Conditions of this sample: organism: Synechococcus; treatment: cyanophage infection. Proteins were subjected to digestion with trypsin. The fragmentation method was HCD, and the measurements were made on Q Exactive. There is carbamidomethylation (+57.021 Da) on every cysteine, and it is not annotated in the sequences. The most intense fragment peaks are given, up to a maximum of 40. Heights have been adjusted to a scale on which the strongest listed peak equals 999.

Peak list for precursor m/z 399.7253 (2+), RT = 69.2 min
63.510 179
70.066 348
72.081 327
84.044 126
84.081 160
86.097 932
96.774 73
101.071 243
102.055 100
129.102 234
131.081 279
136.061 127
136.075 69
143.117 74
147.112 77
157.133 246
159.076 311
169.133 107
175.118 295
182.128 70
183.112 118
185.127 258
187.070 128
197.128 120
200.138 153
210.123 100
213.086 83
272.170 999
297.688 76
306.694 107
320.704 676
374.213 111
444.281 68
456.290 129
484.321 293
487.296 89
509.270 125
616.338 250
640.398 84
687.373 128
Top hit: QVIADPR
Assignment confidence: 90%
Competing matches: none in contention
Chemical formula: C34H59N11O11
Calculated monoisotopic mass: 797.4396 Da
Precursor mass error: -4.4 ppm
Backbone bonds with an ion: 2 of 6
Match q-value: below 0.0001
Precursor neutral mass: 797.436 Da
Residues the ladder does not order: Q1-D5
Peak labels: 175.118 y1 | 272.170 y2 | 210.123 b2-H2O | 509.270 b5-H2O | 101.071 a1 | 200.138 a2 | 157.133 int IA-CO | 159.076 int AD-CO | 185.127 int IA | 187.070 int AD | 213.086 int DP | 70.066 Imm-P | 72.081 Imm-V | 84.044 Imm-Q-NH3 | 86.097 Imm-L/I